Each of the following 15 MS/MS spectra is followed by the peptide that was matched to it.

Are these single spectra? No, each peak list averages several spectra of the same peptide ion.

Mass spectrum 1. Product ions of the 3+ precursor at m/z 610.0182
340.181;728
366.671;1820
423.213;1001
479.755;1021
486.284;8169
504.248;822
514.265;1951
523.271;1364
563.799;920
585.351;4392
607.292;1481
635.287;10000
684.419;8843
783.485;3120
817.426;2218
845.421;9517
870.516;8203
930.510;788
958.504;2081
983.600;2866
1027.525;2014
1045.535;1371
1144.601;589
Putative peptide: YRPSMPILSVVVPELK 99%
Elemental formula: C85H142N20O22S | Theoretical neutral mass: 1827.0328 Da | Residues the ladder does not order: Y1-S4, P13-K16
Annotation: 340.181 -> internal PEL, 366.671 -> b6^2, 423.213 -> b7^2, 479.755 -> b8^2, 486.284 -> y4, 504.248 -> b4, 514.265 -> b9-H2O^2, 523.271 -> b9^2, 563.799 -> b10-H2O^2, 585.351 -> y5, 607.292 -> a5, 635.287 -> b5, 684.419 -> y6, 783.485 -> y7, 817.426 -> a7, 845.421 -> b7, 870.516 -> y8, 930.510 -> a8, 958.504 -> b8, 983.600 -> y9, 1027.525 -> b9-H2O, 1045.535 -> b9, 1144.601 -> b10

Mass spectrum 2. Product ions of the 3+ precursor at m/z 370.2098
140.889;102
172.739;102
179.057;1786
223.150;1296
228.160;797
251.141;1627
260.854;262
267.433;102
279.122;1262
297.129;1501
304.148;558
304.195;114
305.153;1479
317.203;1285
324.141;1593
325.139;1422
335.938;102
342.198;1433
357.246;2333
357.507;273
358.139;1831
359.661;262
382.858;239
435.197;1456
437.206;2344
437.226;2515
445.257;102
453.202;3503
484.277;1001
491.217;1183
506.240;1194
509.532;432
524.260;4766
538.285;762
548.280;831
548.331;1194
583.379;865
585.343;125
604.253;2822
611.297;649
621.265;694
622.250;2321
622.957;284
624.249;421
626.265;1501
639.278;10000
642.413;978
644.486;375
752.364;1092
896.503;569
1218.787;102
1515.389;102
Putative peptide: WHISDIPLK 98%
Elemental formula: C53H81N13O13 | Theoretical neutral mass: 1107.6077 Da | Residues the ladder does not order: W1-H2, P7-K9
Annotation: 324.141 -> b2, 357.246 -> y3, 437.226 -> b3, 453.202 -> internal HISD, 506.240 -> b4-H2O, 524.260 -> b4, 585.343 -> y5, 621.265 -> b5-H2O, 639.278 -> b5, 752.364 -> b6

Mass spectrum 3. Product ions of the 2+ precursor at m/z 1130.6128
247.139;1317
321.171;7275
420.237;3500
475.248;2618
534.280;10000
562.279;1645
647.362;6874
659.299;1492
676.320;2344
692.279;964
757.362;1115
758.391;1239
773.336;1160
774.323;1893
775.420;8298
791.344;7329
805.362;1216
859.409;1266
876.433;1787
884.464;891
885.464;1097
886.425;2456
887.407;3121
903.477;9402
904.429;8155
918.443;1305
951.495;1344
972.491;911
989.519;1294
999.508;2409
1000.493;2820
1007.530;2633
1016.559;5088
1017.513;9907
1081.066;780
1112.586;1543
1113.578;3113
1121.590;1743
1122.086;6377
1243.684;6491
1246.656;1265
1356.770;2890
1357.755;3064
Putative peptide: VFLDSNDLLLNLQQLNVSSK 99%
Elemental formula: C100H166N26O33 | Theoretical neutral mass: 2259.2111 Da | Residues the ladder does not order: L3-D4, L10-N11, S18-K20
Annotation: 247.139 -> b2, 321.171 -> y3, 420.237 -> y4, 475.248 -> b4, 534.280 -> y5, 562.279 -> b5, 647.362 -> y6, 659.299 -> b6-NH3, 676.320 -> b6, 758.391 -> y7-NH3, 773.336 -> b7-H2O, 774.323 -> b7-NH3, 775.420 -> y7, 791.344 -> b7, 876.433 -> a8, 884.464 -> y16-H2O^2, 885.464 -> y8-H2O, 886.425 -> b8-H2O, 887.407 -> b8-NH3, 903.477 -> y8, 904.429 -> b8, 989.519 -> a9, 999.508 -> b9-H2O, 1000.493 -> b9-NH3, 1007.530 -> y18^2, 1016.559 -> y9, 1017.513 -> b9, 1081.066 -> y19^2, 1112.586 -> b10-H2O, 1121.590 -> precursor-H2O^2, 1122.086 -> precursor-NH3^2, 1243.684 -> y11, 1356.770 -> y12, 1357.755 -> y12 M+1

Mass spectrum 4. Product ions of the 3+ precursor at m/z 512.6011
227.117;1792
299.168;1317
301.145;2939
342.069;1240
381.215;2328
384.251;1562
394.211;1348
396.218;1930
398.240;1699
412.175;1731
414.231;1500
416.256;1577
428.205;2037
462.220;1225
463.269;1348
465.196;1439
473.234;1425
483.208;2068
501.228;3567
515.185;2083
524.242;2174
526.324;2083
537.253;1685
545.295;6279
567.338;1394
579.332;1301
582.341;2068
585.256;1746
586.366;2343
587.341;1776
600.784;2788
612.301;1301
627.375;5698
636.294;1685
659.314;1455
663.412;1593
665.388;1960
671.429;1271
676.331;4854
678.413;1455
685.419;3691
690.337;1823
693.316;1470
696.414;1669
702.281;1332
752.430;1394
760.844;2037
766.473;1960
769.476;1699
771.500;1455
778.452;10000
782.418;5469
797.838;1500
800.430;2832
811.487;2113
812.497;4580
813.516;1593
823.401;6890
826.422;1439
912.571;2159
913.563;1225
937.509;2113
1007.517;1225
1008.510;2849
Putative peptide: VAEGATALFMEQLR 90%
Elemental formula: C67H110N18O21S | Theoretical neutral mass: 1534.7814 Da | Residues the ladder does not order: V1-A5, A7-L8, Q12-R14
Annotation: 398.240 -> y3-H2O, 416.256 -> y3, 428.205 -> b5, 545.295 -> y4, 659.314 -> y5-NH3, 676.331 -> y5, 823.401 -> y6, 1007.517 -> y8

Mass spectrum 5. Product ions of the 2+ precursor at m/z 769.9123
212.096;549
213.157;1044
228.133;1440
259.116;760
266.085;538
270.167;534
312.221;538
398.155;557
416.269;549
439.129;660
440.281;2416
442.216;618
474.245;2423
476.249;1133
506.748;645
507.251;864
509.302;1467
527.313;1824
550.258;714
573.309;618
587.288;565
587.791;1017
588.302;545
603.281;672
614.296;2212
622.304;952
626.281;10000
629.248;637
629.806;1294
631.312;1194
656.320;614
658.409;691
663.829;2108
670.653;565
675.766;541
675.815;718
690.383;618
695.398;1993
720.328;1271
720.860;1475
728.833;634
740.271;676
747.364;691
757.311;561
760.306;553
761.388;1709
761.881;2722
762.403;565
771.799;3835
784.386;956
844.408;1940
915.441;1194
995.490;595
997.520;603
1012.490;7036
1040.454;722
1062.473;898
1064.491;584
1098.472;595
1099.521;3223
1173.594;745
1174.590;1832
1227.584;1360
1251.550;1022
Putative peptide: VLVQSPAPSSSQKPN 99%
Elemental formula: C66H111N19O23 | Theoretical neutral mass: 1537.8100 Da | Organism: Zea mays | Residues the ladder does not order: V1-L2, S9-N15
Annotation: 213.157 -> b2, 312.221 -> b3, 440.281 -> b4, 506.748 -> y10^2, 509.302 -> b5-H2O, 527.313 -> b5, 550.258 -> y11^2, 614.296 -> y12^2, 663.829 -> y13^2, 695.398 -> b7, 747.364 -> y7, 761.388 -> precursor-NH3^2, 761.881 -> precursor-NH3^2 M+1, 844.408 -> y8, 915.441 -> y9, 1012.490 -> y10, 1099.521 -> y11, 1227.584 -> y12

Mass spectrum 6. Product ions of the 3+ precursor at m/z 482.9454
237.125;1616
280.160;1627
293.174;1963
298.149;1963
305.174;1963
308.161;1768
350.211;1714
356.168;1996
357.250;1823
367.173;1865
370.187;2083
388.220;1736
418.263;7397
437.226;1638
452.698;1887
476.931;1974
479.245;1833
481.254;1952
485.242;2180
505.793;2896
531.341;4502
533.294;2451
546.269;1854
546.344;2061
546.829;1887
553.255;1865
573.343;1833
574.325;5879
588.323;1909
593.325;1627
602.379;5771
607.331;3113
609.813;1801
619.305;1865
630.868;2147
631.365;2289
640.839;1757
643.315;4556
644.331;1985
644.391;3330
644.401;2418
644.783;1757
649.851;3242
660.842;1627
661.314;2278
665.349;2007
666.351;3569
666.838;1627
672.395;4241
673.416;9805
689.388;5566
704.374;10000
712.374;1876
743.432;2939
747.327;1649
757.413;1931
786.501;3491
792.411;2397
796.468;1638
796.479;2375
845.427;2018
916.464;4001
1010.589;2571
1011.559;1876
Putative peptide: WIHHSLAALLSAK 99%
Elemental formula: C68H107N19O16 | Theoretical neutral mass: 1445.8143 Da | Residues the ladder does not order: H4-S5, S11-K13
Annotation: 293.174 -> y6-NH3^2, 305.174 -> y3, 418.263 -> y4, 437.226 -> b3, 476.931 -> precursor-H2O^3, 505.793 -> y10^2, 531.341 -> y5, 574.325 -> y11^2, 602.379 -> y6, 630.868 -> y12^2, 631.365 -> y12^2 M+1, 643.315 -> b5-H2O, 661.314 -> b5, 673.416 -> y7, 786.501 -> y8, 845.427 -> b7, 916.464 -> b8, 1010.589 -> y10, 1011.559 -> b9-H2O

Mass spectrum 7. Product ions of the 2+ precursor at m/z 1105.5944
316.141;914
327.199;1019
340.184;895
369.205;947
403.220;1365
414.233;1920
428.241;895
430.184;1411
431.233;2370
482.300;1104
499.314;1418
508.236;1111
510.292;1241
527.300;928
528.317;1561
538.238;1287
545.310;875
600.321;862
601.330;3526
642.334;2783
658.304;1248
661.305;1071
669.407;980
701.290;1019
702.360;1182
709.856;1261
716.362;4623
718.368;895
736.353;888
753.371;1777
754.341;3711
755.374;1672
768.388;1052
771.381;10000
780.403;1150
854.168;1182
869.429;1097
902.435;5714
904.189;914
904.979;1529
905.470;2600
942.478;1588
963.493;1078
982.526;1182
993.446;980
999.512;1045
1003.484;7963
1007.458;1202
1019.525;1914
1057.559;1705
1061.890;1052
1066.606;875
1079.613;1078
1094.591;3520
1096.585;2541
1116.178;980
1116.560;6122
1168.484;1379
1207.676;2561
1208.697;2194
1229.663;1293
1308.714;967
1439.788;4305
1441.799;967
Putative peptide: VLNSLDEPLLITWDGIQQR 99%
Elemental formula: C99H160N26O31 | Theoretical neutral mass: 2209.1743 Da | Residues the ladder does not order: V1-L2, P8-L9, G15-I16, Q17-R19
Annotation: 316.141 -> internal SLD, 327.199 -> b3, 340.184 -> internal EPL, 414.233 -> b4, 428.241 -> internal LNSL, 430.184 -> internal NSLD, 431.233 -> y3, 499.314 -> a5, 510.292 -> b5-NH3, 527.300 -> b5, 601.330 -> y5, 642.334 -> b6, 716.362 -> y6, 753.371 -> b7-H2O, 754.341 -> b7-NH3, 771.381 -> b7, 902.435 -> y7, 942.478 -> y16^2, 963.493 -> b9-H2O, 999.512 -> y17^2, 1003.484 -> y8, 1066.606 -> a10, 1094.591 -> b10, 1096.585 -> precursor-H2O^2, 1116.560 -> y9, 1207.676 -> b11, 1208.697 -> b11 M+1, 1229.663 -> y10, 1308.714 -> b12, 1439.788 -> y12

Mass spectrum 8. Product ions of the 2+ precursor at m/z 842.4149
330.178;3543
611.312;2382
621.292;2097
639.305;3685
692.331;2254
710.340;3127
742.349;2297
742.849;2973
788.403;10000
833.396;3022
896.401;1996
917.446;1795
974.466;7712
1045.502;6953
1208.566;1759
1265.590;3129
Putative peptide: VTFAGYAGEPEASLSGK 90%
Elemental formula: C75H114N18O26 | Theoretical neutral mass: 1682.8152 Da | Residues the ladder does not order: V1-T2, F3-A4, P10-K17
Annotation: 330.178 -> b3-H2O, 611.312 -> a6, 621.292 -> b6-H2O, 639.305 -> b6, 692.331 -> b7-H2O, 710.340 -> b7, 742.349 -> y15^2, 742.849 -> y15^2 M+1, 788.403 -> y8, 833.396 -> precursor-H2O^2, 896.401 -> b9, 917.446 -> y9, 974.466 -> y10, 1045.502 -> y11, 1208.566 -> y12, 1265.590 -> y13

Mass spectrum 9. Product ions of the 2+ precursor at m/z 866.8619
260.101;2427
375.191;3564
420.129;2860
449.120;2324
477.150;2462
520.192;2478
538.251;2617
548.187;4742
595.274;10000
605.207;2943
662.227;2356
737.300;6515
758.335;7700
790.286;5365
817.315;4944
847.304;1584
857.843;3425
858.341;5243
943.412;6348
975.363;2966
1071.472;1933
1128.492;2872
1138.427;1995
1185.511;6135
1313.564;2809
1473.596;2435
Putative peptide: VC(cam)C(cam)GAGGQGQYGYNNK 99%
Elemental formula: C70H105N23O25S2 | Theoretical neutral mass: 1731.7093 Da | Residues the ladder does not order: N14-K16
Annotation: 260.101 -> b2, 375.191 -> y3, 420.129 -> b3, 449.120 -> internal C(cam)C(cam)GA, 477.150 -> b4, 520.192 -> a5, 538.251 -> y4, 548.187 -> b5, 595.274 -> y5, 605.207 -> b6, 662.227 -> b7, 737.300 -> y14^2, 758.335 -> y6, 790.286 -> b8, 817.315 -> y15^2, 847.304 -> b9, 857.843 -> precursor-H2O^2, 858.341 -> precursor-NH3^2, 943.412 -> y8, 975.363 -> b10, 1071.472 -> y9, 1128.492 -> y10, 1138.427 -> b11, 1185.511 -> y11, 1313.564 -> y13, 1473.596 -> y14

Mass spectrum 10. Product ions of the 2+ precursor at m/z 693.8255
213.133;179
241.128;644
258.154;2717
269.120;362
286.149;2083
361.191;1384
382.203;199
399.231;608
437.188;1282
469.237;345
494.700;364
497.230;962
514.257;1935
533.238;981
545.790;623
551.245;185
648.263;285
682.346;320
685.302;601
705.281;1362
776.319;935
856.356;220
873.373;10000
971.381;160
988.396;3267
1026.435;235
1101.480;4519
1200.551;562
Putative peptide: WVLDPAGDGDWR 99%
Elemental formula: C63H87N17O19 | Theoretical neutral mass: 1385.6364 Da | Residues the ladder does not order: G9-D10, W11-R12
Annotation: 258.154 -> a2, 286.149 -> b2, 361.191 -> y2, 399.231 -> b3, 437.188 -> y8^2, 494.700 -> y9^2, 514.257 -> b4, 533.238 -> y4, 551.245 -> y10^2, 648.263 -> y5, 682.346 -> b6, 685.302 -> precursor-NH3^2, 705.281 -> y6, 776.319 -> y7, 873.373 -> y8, 971.381 -> y9-NH3, 988.396 -> y9, 1026.435 -> b10, 1101.480 -> y10, 1200.551 -> y11

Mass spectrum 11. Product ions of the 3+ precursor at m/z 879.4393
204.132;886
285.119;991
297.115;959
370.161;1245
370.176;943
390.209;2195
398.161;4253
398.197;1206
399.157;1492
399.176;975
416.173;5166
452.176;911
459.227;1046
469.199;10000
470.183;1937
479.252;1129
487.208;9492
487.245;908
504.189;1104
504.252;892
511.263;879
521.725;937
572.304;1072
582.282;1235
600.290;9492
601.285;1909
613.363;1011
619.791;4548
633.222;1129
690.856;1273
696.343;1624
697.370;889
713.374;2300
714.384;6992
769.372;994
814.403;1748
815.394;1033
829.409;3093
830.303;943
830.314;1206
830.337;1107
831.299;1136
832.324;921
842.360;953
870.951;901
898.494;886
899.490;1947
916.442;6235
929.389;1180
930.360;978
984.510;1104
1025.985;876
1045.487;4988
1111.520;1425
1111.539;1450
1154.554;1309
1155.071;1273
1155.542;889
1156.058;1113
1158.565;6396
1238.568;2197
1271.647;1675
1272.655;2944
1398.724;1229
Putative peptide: VGTASVAMVAHAFGVPVLVC(cam)C(cam)EAYK 90%
Elemental formula: C117H186N30O33S3 | Theoretical neutral mass: 2635.2961 Da | Residues the ladder does not order: V1-A4, S5-A7, M8-V15, P16-V17, C20-K25
Annotation: 398.197 -> b5-H2O, 521.725 -> y8^2, 619.791 -> y10^2, 690.856 -> b15-H2O^2, 830.314 -> y6, 929.389 -> y7, 1025.985 -> y18^2, 1154.554 -> y21^2, 1155.071 -> b23-H2O^2, 1238.568 -> y10, 1398.724 -> b15

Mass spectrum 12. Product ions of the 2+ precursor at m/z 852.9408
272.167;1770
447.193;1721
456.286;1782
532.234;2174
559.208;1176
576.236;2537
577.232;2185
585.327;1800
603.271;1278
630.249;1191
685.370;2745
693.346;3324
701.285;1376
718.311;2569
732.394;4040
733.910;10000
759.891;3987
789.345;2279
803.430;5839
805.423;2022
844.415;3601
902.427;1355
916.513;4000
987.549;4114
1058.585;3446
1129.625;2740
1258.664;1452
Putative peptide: WPYEAAALAFEAIPR 99%
Elemental formula: C82H117N19O21 | Theoretical neutral mass: 1703.8671 Da | Residues the ladder does not order: P2-Y3, A12-I13, P14-R15
Annotation: 272.167 -> y2, 447.193 -> b3, 456.286 -> y4, 532.234 -> internal PYEAA, 576.236 -> b4, 585.327 -> y5, 603.271 -> internal PYEAAA, 718.311 -> b6, 732.394 -> y6, 759.891 -> y14^2, 789.345 -> b7, 803.430 -> y7, 844.415 -> precursor-NH3^2, 902.427 -> b8, 916.513 -> y8, 987.549 -> y9, 1058.585 -> y10, 1129.625 -> y11, 1258.664 -> y12

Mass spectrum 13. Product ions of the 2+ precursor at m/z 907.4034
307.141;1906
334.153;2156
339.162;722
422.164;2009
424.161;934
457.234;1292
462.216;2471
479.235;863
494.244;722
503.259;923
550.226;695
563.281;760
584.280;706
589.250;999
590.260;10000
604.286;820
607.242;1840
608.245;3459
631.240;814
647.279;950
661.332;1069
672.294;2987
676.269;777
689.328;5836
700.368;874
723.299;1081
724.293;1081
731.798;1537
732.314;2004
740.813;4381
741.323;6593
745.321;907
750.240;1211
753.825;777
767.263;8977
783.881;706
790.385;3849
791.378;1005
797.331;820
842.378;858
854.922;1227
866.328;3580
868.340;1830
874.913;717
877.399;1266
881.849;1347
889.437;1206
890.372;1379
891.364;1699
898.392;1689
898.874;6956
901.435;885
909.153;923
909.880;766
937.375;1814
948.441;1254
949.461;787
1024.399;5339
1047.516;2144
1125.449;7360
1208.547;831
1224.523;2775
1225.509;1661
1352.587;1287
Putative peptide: WFQQVTSAVC(cam)GQDC(cam)K 99%
Elemental formula: C77H116N22O25S2 | Theoretical neutral mass: 1812.7923 Da | Residues the ladder does not order: W1-F2, C14-K15
Annotation: 307.141 -> y2, 334.153 -> b2, 422.164 -> y3, 457.234 -> internal QQVT, 462.216 -> b3, 503.259 -> internal FQQV, 550.226 -> y4, 589.250 -> y5-H2O, 590.260 -> b4, 607.242 -> y5, 661.332 -> a5, 672.294 -> b5-NH3, 689.328 -> b5, 731.798 -> y13-H2O^2, 732.314 -> y13-NH3^2, 740.813 -> y13^2, 741.323 -> y13^2 M+1, 750.240 -> y6-NH3, 767.263 -> y6, 790.385 -> b6, 791.378 -> b6 M+1, 866.328 -> y7, 877.399 -> b7, 898.392 -> precursor-H2O^2, 898.874 -> precursor-NH3^2, 937.375 -> y8, 948.441 -> b8, 949.461 -> b8 M+1, 1024.399 -> y9, 1047.516 -> b9, 1125.449 -> y10, 1224.523 -> y11, 1225.509 -> y11 M+1, 1352.587 -> y12

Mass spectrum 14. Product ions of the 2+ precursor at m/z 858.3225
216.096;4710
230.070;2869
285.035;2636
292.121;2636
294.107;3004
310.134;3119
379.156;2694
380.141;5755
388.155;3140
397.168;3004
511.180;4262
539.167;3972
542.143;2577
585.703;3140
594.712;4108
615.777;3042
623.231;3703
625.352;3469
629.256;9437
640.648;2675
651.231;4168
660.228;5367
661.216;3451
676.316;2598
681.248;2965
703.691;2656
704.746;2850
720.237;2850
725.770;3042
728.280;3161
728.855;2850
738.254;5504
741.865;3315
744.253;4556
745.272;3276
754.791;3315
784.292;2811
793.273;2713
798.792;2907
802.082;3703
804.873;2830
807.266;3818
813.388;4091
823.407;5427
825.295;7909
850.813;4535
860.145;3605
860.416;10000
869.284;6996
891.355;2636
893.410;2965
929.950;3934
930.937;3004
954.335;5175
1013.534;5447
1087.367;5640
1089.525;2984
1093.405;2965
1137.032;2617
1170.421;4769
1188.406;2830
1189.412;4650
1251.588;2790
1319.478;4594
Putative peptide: YSEAGDDSFDTMSQY 99%
Elemental formula: C72H98N16O31S | Theoretical neutral mass: 1714.6305 Da | Residues the ladder does not order: Y1-E3, A4-D6, Q14-Y15
Annotation: 310.134 -> y2, 379.156 -> y3-H2O, 380.141 -> b3, 397.168 -> y3, 511.180 -> y4-NH3, 623.231 -> b6, 629.256 -> y5, 720.237 -> b7-H2O, 738.254 -> b7, 744.253 -> y6, 807.266 -> b8-H2O, 825.295 -> b8, 891.355 -> y7, 954.335 -> b9-H2O, 1087.367 -> b10, 1093.405 -> y9, 1170.421 -> b11-H2O, 1188.406 -> b11, 1319.478 -> b12

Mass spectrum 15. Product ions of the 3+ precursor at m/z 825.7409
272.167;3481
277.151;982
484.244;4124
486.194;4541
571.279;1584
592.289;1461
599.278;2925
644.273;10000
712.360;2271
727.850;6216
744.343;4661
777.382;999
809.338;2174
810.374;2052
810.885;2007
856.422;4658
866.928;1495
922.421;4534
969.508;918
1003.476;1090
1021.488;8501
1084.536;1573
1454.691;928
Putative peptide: YLVSEGC(cam)IVPLC(cam)DLLVC(cam)PDPR 99%
Elemental formula: C108H175N27O33S3 | Theoretical neutral mass: 2474.2008 Da | Residues the ladder does not order: Y1-L2, V3-E5, G6-C7, P10-C12, L15-V16, P18-D19, P20-R21
Annotation: 272.167 -> y2, 277.151 -> b2, 484.244 -> y4, 486.194 -> internal PLC(cam)D, 592.289 -> b5, 599.278 -> internal PLC(cam)DL, 644.273 -> y5, 712.360 -> internal PLC(cam)DLL, 727.850 -> y12^2, 777.382 -> y13^2, 809.338 -> b7, 856.422 -> y7, 922.421 -> b8, 969.508 -> y8, 1003.476 -> b9-H2O, 1021.488 -> b9, 1084.536 -> y9, 1454.691 -> y12

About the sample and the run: Species: Zea mays. How were the ions fragmented? By CID.